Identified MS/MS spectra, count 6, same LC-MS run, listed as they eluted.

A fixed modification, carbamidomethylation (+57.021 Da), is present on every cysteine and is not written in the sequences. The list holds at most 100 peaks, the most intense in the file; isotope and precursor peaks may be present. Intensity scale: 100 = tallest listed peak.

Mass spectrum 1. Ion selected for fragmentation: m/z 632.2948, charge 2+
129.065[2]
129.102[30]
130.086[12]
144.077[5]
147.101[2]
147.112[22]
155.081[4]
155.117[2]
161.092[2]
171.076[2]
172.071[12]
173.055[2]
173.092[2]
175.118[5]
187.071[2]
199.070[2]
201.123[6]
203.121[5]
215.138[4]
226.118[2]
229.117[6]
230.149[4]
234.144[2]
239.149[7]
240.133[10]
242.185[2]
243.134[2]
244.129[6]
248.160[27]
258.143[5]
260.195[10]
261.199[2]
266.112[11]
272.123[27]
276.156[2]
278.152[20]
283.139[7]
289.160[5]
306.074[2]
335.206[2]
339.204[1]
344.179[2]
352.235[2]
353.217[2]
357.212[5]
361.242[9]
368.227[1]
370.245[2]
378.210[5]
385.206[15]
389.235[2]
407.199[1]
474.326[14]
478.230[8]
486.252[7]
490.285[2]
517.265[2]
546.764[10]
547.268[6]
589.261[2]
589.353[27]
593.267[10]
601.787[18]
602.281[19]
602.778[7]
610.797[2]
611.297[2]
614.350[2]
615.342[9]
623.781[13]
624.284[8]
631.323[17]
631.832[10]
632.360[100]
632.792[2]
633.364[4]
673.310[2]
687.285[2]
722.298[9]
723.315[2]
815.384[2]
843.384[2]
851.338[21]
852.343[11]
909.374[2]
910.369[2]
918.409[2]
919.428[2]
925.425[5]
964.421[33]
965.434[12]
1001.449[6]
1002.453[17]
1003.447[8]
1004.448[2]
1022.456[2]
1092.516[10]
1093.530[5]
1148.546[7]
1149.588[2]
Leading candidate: [Carbamyl]-QKLEEDAEMK (firm)
Peak identities:
- y1-H2O, 129.10
- y1-NH3, 130.09
- a1, 144.08
- y1, 147.11
- b1, 172.07
- y2, 278.15
- b2-NH3, 283.14
- y3, 407.20
- y4, 478.23
- y9^2, 546.76
- y9^2+i, 547.27
- precursor-NH3^2, 623.78
- precursor-NH3^2+i, 624.28
- y6, 722.30
- y7, 851.34
- y7+i, 852.34
- y8, 964.42
- y9, 1092.52

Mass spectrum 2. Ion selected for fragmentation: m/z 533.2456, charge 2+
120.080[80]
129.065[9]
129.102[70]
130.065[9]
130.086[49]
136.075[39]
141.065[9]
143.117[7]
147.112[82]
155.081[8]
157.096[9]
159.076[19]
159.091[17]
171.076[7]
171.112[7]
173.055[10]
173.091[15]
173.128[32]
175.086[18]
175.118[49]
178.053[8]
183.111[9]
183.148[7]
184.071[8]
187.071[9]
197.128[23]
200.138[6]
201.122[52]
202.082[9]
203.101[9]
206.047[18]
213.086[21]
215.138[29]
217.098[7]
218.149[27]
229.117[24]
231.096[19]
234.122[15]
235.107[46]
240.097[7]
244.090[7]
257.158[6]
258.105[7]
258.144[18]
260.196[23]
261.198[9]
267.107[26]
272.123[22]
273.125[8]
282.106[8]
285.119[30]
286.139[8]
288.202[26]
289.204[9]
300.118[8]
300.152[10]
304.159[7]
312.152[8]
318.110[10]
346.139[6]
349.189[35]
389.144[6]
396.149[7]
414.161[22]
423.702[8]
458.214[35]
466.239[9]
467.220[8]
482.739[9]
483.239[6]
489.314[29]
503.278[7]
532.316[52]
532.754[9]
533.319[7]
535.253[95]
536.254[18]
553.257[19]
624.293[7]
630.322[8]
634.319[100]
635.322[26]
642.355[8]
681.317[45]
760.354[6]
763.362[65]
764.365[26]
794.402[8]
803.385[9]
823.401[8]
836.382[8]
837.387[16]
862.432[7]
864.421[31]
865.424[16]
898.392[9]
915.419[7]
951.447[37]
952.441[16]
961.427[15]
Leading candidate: [Carbamyl]-ASTEVGEMAK (firm)
Peak identities:
- y1-H2O, 129.10
- y1-NH3, 130.09
- y1, 147.11
- b2-H2O, 184.07
- y2-H2O, 200.14
- y2-NH3, 201.12
- b2, 202.08
- y2, 218.15
- b3-H2O, 285.12
- internal EVG, 286.14
- internal GEM, 318.11
- y3, 349.19
- b4-H2O, 414.16
- y8-H2O^2, 423.70
- y9-H2O^2, 467.22
- y5, 535.25
- y5+i, 536.25
- y6, 634.32
- y6+i, 635.32
- y7, 763.36
- y7+i, 764.37
- y9, 951.45

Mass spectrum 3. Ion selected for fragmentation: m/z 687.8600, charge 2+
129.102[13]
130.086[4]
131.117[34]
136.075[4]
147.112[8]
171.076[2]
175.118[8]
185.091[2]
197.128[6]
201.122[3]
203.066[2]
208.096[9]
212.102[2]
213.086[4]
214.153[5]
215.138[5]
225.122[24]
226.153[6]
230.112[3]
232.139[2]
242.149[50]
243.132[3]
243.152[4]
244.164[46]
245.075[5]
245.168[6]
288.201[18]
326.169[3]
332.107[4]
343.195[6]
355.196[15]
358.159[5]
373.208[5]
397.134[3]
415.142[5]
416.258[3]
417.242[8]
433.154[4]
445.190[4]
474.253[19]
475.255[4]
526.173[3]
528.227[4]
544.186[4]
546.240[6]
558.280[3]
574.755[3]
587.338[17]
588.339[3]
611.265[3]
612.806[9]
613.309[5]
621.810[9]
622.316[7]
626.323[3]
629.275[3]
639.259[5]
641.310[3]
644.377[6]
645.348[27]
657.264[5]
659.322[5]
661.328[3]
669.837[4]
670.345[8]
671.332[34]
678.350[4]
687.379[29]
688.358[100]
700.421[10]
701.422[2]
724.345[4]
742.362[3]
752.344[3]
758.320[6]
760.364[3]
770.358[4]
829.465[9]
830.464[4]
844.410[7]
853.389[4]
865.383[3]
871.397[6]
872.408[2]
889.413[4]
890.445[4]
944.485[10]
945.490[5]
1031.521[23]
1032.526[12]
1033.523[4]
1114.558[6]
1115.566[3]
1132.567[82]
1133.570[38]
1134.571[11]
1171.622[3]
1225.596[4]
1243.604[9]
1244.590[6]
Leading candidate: LQTSDELLTEPK isolated at M+1 (good)
Peak identities:
- y1-H2O, 129.10
- y1-NH3, 130.09
- y1, 147.11
- internal LT-H2O, 197.13
- internal SD, 203.07
- internal QT-H2O, 212.10
- a2, 214.15
- internal LT, 215.14
- b2-NH3, 225.12
- y2-H2O, 226.15
- internal QT, 230.11
- b2, 242.15
- internal EL, 243.13
- b2+i, 243.15
- y2, 244.16
- internal DE, 245.08
- y2+i, 245.17
- b3-NH3, 326.17
- internal SDE, 332.11
- b3, 343.20
- y3-H2O, 355.20
- internal DEL, 358.16
- y3, 373.21
- internal TSDE, 433.15
- internal SDEL, 445.19
- y4, 474.25
- y4+i, 475.26
- b5-NH3, 528.23
- y5, 587.34
- y5+i, 588.34
- y11-H2O^2, 621.81
- y11-H2O^2+i, 622.32
- b6-NH3, 657.26
- precursor-H2O^2, 678.35
- y6, 700.42
- y6+i, 701.42
- b7-NH3, 770.36
- y7, 829.47
- y7+i, 830.46
- y8, 944.49
- y8+i, 945.49
- y9, 1031.52
- y9+i, 1032.53
- y9+2i, 1033.52
- y10-H2O, 1114.56
- y10-H2O+i, 1115.57
- y10, 1132.57
- y10+i, 1133.57
- y10+2i, 1134.57
- y11-NH3, 1243.60

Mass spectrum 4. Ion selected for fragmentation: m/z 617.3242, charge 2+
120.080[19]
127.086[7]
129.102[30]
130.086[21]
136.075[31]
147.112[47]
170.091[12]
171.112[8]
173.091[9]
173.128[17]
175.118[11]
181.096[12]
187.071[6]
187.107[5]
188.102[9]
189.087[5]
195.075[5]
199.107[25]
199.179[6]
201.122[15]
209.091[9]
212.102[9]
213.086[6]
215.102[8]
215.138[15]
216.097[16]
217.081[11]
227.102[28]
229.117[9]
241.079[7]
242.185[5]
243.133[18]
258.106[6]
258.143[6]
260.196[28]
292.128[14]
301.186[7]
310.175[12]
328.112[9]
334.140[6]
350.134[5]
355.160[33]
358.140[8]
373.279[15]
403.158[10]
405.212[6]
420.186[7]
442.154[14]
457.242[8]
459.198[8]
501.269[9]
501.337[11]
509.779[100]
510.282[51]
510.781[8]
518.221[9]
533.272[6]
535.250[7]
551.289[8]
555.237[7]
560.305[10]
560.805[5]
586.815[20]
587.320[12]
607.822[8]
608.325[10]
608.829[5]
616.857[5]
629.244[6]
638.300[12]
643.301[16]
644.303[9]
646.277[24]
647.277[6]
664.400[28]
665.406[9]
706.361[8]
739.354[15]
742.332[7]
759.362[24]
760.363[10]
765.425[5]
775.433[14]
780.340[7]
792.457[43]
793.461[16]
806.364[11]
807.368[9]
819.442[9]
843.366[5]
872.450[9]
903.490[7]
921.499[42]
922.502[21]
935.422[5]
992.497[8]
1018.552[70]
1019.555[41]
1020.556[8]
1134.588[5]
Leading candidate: [Carbamyl]-ATPEQYQILK (firm)
Peak identities:
- y1-H2O, 129.10
- y1-NH3, 130.09
- Imm-Y, 136.08
- y1, 147.11
- internal TP-CO, 171.11
- internal TP-H2O, 181.10
- a2, 188.10
- internal TP, 199.11
- internal PE-H2O, 209.09
- b2, 216.10
- internal PE, 227.10
- y2-H2O, 242.19
- internal EQ, 258.11
- y2, 260.20
- internal QY, 292.13
- internal PEQ, 355.16
- y3, 373.28
- internal YQI, 405.21
- internal QYQ, 420.19
- y8-NH3^2, 501.27
- y4, 501.34
- y8^2, 509.78
- y8^2+i, 510.28
- y8^2+2i, 510.78
- internal PEQY, 518.22
- internal QYQI, 533.27
- y9^2, 560.31
- y9^2+i, 560.81
- precursor-H2O^2, 608.33
- precursor-H2O^2+i, 608.83
- internal PEQYQ, 646.28
- internal PEQYQ+i, 647.28
- y5, 664.40
- y5+i, 665.41
- internal PEQYQI, 759.36
- internal PEQYQI+i, 760.36
- y6-NH3, 775.43
- y6, 792.46
- y6+i, 793.46
- b7-H2O, 843.37
- y7-H2O, 903.49
- y7, 921.50
- y7+i, 922.50
- y8, 1018.55
- y8+i, 1019.56
- y8+2i, 1020.56

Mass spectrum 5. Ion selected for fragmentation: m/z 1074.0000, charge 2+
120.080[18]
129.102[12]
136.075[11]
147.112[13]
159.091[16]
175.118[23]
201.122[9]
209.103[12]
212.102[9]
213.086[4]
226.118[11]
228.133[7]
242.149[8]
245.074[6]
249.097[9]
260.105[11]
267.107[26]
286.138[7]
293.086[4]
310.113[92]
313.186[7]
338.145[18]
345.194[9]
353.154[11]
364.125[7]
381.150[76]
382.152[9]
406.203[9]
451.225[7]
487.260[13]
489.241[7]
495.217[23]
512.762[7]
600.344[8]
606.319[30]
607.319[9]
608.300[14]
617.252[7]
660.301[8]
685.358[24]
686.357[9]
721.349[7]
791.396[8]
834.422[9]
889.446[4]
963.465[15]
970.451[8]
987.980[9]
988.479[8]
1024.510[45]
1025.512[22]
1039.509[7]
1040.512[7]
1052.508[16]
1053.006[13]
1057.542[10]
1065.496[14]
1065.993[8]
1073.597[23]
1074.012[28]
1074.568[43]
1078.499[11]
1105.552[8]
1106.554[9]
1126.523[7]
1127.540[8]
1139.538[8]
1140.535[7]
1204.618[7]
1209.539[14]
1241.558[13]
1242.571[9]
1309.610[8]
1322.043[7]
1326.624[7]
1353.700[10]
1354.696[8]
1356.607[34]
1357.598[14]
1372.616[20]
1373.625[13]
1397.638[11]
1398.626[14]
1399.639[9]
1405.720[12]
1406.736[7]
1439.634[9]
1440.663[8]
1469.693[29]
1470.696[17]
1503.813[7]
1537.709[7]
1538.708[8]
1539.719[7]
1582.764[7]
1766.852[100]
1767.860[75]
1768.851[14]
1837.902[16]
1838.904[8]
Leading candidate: [Carbamyl]-EHAPSIIFMDEIDSIGSSR (firm)
Peak identities:
- Imm-F, 120.08
- y1, 175.12
- internal SI, 201.12
- internal HA, 209.10
- internal DE, 245.07
- b2, 310.11
- a3, 353.15
- b3, 381.15
- b3+i, 382.15
- y4, 406.20
- y6, 606.32
- y6+i, 607.32
- b6-H2O, 660.30
- y7, 721.35
- b7, 791.40
- y8, 834.42
- y9, 963.47
- y18^2, 987.98
- y18^2+i, 988.48
- precursor-NH3^2, 1065.50
- precursor-NH3^2+i, 1065.99
- y10, 1078.50
- y11, 1209.54
- y12, 1356.61
- y13, 1469.69
- y13+i, 1470.70
- y14, 1582.76
- y16, 1766.85
- y16+i, 1767.86
- y16+2i, 1768.85
- y17, 1837.90
- y17+i, 1838.90

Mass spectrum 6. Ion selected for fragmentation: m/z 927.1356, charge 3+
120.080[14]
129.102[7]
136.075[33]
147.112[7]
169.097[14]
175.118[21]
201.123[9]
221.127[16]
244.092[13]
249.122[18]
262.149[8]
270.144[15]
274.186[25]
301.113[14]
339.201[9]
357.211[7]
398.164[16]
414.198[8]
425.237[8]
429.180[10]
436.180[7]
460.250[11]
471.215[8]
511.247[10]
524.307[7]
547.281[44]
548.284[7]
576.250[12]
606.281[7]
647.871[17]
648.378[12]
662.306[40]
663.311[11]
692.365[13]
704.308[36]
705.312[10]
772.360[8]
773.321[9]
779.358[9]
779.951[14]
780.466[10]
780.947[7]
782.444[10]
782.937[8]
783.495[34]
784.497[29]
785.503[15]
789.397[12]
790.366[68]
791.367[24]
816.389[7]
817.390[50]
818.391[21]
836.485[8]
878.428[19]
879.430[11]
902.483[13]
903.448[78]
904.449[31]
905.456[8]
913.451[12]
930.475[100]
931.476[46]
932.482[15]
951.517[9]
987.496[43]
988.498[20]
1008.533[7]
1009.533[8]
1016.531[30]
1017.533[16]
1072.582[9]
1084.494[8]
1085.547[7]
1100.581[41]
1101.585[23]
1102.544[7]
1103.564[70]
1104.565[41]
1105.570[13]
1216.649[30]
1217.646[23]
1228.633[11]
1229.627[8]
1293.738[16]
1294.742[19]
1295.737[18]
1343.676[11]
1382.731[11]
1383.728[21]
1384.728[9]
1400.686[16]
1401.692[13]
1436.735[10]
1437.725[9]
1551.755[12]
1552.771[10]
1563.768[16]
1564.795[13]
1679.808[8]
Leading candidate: [Carbamyl]-RNDFQLIGIQDGYLSLLQDSGEVR (firm)
Peak identities:
- Imm-F, 120.08
- Imm-Y, 136.08
- y1, 175.12
- internal LS, 201.12
- internal QD, 244.09
- y2, 274.19
- internal QDG, 301.11
- internal GIQD, 414.20
- b3, 429.18
- y4, 460.25
- y5, 547.28
- y5+i, 548.28
- b4, 576.25
- y6, 662.31
- y6+i, 663.31
- b5, 704.31
- b5+i, 705.31
- y7-H2O, 772.36
- a6, 789.40
- y7, 790.37
- y7+i, 791.37
- b6, 817.39
- b6+i, 818.39
- a7, 902.48
- y8, 903.45
- y8+i, 904.45
- y8+2i, 905.46
- b7-NH3, 913.45
- b7, 930.48
- b7+i, 931.48
- b7+2i, 932.48
- b8, 987.50
- b8+i, 988.50
- y9, 1016.53
- y9+i, 1017.53
- a9, 1072.58
- y10-H2O, 1085.55
- b9, 1100.58
- b9+i, 1101.59
- y10, 1103.56
- y10+i, 1104.57
- y10+2i, 1105.57
- y11, 1216.65
- y11+i, 1217.65
- b10, 1228.63
- b10+i, 1229.63
- b11, 1343.68
- b12, 1400.69
- b12+i, 1401.69
- y13, 1436.74
- y14, 1551.76
- y14+i, 1552.77
- y15, 1679.81

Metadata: In terms of species, the sample is from Homo sapiens. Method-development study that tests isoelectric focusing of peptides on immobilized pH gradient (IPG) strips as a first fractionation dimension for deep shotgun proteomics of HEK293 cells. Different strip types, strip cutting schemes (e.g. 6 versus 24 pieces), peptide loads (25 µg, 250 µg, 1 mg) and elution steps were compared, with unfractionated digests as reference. The sample: run type: fraction series; strain: HEK293; material: cells; dose: 1 mg peptide; fraction: 01. The peptides come from proteins digested with trypsin. Peptides were fragmented with HCD.